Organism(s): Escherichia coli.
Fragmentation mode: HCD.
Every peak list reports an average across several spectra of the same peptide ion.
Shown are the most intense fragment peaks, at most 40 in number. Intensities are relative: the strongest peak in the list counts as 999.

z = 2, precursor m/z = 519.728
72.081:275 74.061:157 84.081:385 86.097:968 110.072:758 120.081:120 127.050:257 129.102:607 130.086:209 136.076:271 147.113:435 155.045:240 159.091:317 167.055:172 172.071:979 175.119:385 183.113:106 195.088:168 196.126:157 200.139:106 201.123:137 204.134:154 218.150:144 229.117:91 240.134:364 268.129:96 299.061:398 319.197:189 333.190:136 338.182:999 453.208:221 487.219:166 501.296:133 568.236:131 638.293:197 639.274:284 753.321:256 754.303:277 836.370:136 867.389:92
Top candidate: GNLDAN(+0.98)N(+0.98)YR
Confidence: almost certain, 99%
Could also be: -
Explained intensity: 44%
Protein: 5-methyltetrahydropteroyltriglutamate--homocysteine methyltransferase (metE, P25665)
Location: 450-458
Species: Escherichia coli
Order not shown by the fragments: G1-N2
Fragment matches: 175.119 -> y(1), 338.182 -> y(2), 453.208 -> y(3), 568.236 -> y(4), 639.274 -> y(5), 754.303 -> y(6), 867.389 -> y(7), 172.071 -> b(2), 155.045 -> b(2)-NH3, 268.129 -> b(3)-NH3, 201.123 -> internal LD-CO, 229.117 -> internal LD, 86.097 -> imm. L/I, 136.076 -> imm. Y